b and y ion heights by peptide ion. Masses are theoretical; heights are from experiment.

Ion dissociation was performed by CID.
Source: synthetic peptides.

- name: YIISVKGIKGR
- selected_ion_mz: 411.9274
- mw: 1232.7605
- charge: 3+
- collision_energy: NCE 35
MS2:
175.119/0.3 y1
180.621/0.1 y3++
232.140/0.6 y2
237.163/0.1 y4++
265.674/0.6 y5++
277.155/8.9 b2
329.722/1.1 y6++
360.235/0.5 y3
379.256/1.7 y7++
390.239/1.0 b3
422.772/10.3 y8++
437.773/0.3 b8++
473.319/0.2 y4
477.271/0.2 b4
479.314/100.0 y9++
501.821/0.1 b9++
530.332/3.2 b10++
530.341/3.2 y5
535.856/6.9 y10++
576.339/0.1 b5
658.436/0.3 y6
704.434/0.1 b6
757.504/0.1 y7
761.456/0.1 b7
844.536/0.1 y8
874.540/0.1 b8

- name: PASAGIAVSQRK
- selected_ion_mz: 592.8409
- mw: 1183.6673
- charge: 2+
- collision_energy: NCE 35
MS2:
169.097/1.2 b2
256.129/8.5 b3
303.214/4.9 y2
327.166/10.4 b4
384.188/10.2 b5
401.251/4.3 y7++
429.761/5.3 y8++
431.272/8.5 y3
465.280/5.7 y9++
497.272/21.7 b6
508.796/53.9 y10++
518.305/49.1 y4
519.788/24.1 b11++
544.315/24.1 y11++
568.309/22.1 b7
617.373/43.2 y5
667.377/9.5 b8
688.410/100.0 y6
754.409/3.7 b9
801.494/16.6 y7
858.516/47.2 y8
882.468/1.0 b10
929.553/14.8 y9
1016.585/20.6 y10
1038.569/5.9 b11
1087.622/2.8 y11

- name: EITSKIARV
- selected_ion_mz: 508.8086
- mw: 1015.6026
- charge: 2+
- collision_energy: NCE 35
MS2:
243.134/8.5 b2
274.187/6.1 y2
280.158/0.9 b5++
293.705/4.9 y5++
337.221/9.4 y6++
344.182/2.7 b3
345.224/34.4 y3
372.219/0.3 b7++
387.745/100.0 y7++
431.214/4.4 b4
444.287/41.6 y8++
450.269/90.6 b8++
458.309/65.0 y4
559.309/3.9 b5
586.404/22.9 y5
672.393/6.0 b6
673.436/34.6 y6
743.430/1.8 b7
774.483/54.2 y7
887.567/0.1 y8
899.531/0.8 b8

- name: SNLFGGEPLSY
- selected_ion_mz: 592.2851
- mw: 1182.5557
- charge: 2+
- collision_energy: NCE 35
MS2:
182.081/14.4 y1
202.082/2.7 b2
269.113/16.9 y2
315.166/27.8 b3
382.197/13.5 y3
462.235/25.0 b4
479.250/100.0 y4
519.256/7.1 b5
576.278/18.1 b6
608.293/14.9 y5
665.314/6.4 y6
705.320/62.3 b7
722.336/28.3 y7
802.373/1.2 b8
869.404/8.1 y8
915.457/16.5 b9
982.488/0.5 y9
1002.489/19.0 b10
1096.531/0.1 y10

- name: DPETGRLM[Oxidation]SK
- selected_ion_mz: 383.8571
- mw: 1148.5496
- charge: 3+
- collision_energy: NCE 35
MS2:
147.113/0.6 y1
191.094/0.1 y3++
213.087/15.7 b2
234.145/1.4 y2
325.686/1.5 y5++
328.654/1.1 b6++
342.130/9.8 b3
354.197/24.9 y6++
381.180/0.1 y3
404.721/40.5 y7++
443.177/3.6 b4
458.713/3.1 b8++
469.242/100.0 y8++
494.264/3.1 y4
502.229/1.7 b9++
517.769/16.8 y9++
656.300/0.2 b6
707.387/0.1 y6
769.384/0.1 b7
808.435/0.1 y7

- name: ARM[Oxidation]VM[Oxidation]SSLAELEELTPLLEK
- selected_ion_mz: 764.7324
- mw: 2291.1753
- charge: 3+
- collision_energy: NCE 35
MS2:
228.146/1.2 b2
276.155/5.4 y2
300.192/2.4 y5++
311.146/2.3 b5++
354.662/0.7 b6++
375.181/2.7 b3
389.239/12.2 y3
398.178/2.7 b7++
407.258/1.0 y7++
454.720/3.7 b8++
474.249/2.5 b4
490.239/5.9 b9++
502.324/3.4 y4
536.300/3.6 y9++
554.760/15.3 b10++
599.376/100.0 y5
611.302/21.4 b11++
621.285/4.8 b5
657.364/7.3 y11++
675.823/29.6 b12++
700.424/87.6 y6
708.317/12.6 b6
740.345/49.3 b13++
749.424/16.3 y13++
792.940/3.3 y14++
795.349/8.2 b7
796.887/70.2 b14++
813.508/19.9 y7
836.456/4.3 y15++
847.410/94.9 b15++
895.937/4.7 b16++
908.433/6.5 b8
909.974/6.2 y16++
942.551/16.2 y8
959.508/4.9 y17++
979.470/7.1 b9
1033.026/13.3 y18++
1071.593/14.4 y9
1073.542/24.5 b19++
1108.513/7.4 b10
1111.076/3.2 y19++
1184.677/1.4 y10
1221.597/4.2 b11
1313.720/0.6 y11
1350.639/1.6 b12
1384.757/1.2 y12
1479.682/0.2 b13
1693.813/0.1 b15
1818.941/0.3 y16